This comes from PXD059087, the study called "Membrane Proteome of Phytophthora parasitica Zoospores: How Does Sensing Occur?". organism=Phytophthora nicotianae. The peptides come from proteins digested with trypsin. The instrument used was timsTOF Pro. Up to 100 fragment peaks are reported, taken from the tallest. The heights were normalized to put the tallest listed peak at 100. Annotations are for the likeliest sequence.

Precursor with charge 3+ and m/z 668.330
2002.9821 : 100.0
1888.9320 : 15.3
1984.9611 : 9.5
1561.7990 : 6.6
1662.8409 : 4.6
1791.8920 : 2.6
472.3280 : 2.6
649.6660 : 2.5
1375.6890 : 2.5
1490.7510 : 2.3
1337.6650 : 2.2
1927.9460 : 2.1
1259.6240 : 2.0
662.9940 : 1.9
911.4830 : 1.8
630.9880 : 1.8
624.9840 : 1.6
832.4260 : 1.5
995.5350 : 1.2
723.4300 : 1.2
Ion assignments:
y4 472.3280
y6 723.4300
y8 911.4830
y13 1490.7510
y14 1561.7990
y15 1662.8409
y16 1791.8920
y17 1888.9320
y18-H2O 1927.9460
parent 2002.9821
What it could be:
* GGPETADHVDIMGNHALIR (confidence 0.90)
Mods: none; Chemical formula: C84H135N27O28S; Intensity explained: 84%; Cleavages seen: 8 of 18; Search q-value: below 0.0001; Observed mass: 2001.968 Da; Order not shown by the fragments: D7-I11, M12-G13, N14-H15, A16-R19